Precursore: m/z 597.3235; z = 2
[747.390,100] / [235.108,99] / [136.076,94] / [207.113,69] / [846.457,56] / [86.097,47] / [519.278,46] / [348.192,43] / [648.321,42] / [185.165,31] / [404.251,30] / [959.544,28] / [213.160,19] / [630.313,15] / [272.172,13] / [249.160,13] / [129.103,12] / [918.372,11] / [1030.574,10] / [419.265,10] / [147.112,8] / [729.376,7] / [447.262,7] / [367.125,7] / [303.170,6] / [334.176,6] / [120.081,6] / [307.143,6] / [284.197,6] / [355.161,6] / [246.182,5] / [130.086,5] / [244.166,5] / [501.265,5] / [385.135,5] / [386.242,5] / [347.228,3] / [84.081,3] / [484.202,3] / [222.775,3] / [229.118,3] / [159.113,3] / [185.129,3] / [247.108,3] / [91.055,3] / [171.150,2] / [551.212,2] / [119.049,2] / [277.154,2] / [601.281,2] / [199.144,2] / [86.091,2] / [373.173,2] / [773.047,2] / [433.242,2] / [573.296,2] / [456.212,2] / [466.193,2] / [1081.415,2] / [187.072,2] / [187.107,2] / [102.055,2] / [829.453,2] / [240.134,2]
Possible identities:
#1 YALVVEN[Deamidated]GTVK [99%]
Mods: deamidation on N7; Formula: C54H88N12O18; Precursor error: -1.3 ppm; Explained intensity: 86%; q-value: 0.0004; From protein: Thioredoxin domain-containing protein (BJF96_g6968, A0A2J8BYL0); Protein positions: 153-163; Organism: Verticillium dahliae; Neutral mass: 1192.632 Da; Order not shown by the fragments: none
Fragment ions:
84.08 imm. K-NH3
86.10 imm. L/I
102.06 imm. E
129.10 y1-H2O+
130.09 y1-NH3+
136.08 imm. Y
147.11 y1+
171.15 int(VV-CO)
185.13 int(AL)
185.17 int(LV-CO)
199.14 int(VV)
207.11 a2+
213.16 int(LV)
229.12 int(VE)
235.11 b2+
246.18 y2+
284.20 int(ALV)
347.23 y3+
348.19 b3+
373.17 int(N[Deamidated]GTV)
386.24 y4-H2O+
404.25 y4+
419.27 a4+
447.26 b4+
501.27 y5-H2O+
519.28 y5+
630.31 y6-H2O+
648.32 y6+
729.38 y7-H2O+
747.39 y7+
846.46 y8+
959.54 y9+
1030.57 y10+

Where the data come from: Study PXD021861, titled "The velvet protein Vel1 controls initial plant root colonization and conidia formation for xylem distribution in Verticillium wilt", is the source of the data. Organism(s): Verticillium dahliae JR2. The sample: strain: JR2; material: mycelium; medium: potato dextrose medium; time: 72 h growth; extract: GFP-Trap affinity pull-down. Protease used: trypsin. What were the spectra measured on? Q Exactive HF. Fragment m/z values are singly charged equivalents where a charge could be assigned, and as recorded otherwise.